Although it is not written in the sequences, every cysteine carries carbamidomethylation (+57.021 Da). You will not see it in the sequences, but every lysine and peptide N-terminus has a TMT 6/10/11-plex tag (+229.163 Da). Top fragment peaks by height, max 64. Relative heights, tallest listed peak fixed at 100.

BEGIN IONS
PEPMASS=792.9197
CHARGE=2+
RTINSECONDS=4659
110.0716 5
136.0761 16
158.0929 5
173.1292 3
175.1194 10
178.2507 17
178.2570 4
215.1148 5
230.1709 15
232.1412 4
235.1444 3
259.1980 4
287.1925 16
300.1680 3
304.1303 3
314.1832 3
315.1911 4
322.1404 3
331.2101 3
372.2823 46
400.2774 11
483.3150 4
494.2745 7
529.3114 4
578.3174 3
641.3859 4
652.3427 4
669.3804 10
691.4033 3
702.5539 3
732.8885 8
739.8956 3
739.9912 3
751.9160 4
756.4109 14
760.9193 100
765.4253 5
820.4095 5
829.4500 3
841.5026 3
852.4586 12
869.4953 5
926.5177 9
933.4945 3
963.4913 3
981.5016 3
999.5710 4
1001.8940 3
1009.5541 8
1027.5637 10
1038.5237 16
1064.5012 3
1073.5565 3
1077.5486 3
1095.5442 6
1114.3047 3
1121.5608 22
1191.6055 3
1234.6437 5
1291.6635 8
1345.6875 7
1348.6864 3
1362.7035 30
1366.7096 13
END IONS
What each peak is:
m/z 760.92: precursor-64(2+)
m/z 372.28: a2
m/z 1121.56: y11-64
m/z 1038.52: y10
m/z 287.19: b1
m/z 136.08: imm(Y)
m/z 230.17: whole tag
m/z 756.41: b6-64
m/z 852.46: y8
m/z 400.28: b2
m/z 1027.56: b9-64
m/z 175.12: y1
m/z 669.38: b5-64
m/z 926.52: b8-64
m/z 494.27: y4
m/z 869.50: b7-64
m/z 215.11: y2-17
m/z 765.43: y7
m/z 158.09: y1-17
m/z 820.41: b6
m/z 1234.64: y12-64
m/z 652.34: y6
m/z 483.32: b3-64
m/z 232.14: y2
m/z 259.20: a1
m/z 314.18: y3-17
m/z 1073.56: b9-18
m/z 981.50: y9
m/z 331.21: y3
m/z 963.49: y9-18
m/z 933.49: b7
m/z 304.13: internal GTY-18
m/z 322.14: internal GTY
Shortlist:
- GIM(+15.99)GESIGTYVGR | high, 99%
Precursor error: +4.3 ppm | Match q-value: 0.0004 | Protein match: Uridylate kinase (pyrH, Q24UF9) | Precursor neutral mass: 1583.825 Da

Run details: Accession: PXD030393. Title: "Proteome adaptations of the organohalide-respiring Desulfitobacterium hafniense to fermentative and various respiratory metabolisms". The sample was obtained from Desulfitobacterium hafniense DCB-2. The proteins underwent trypsin digestion. Measured on Orbitrap Fusion Lumos (HCD).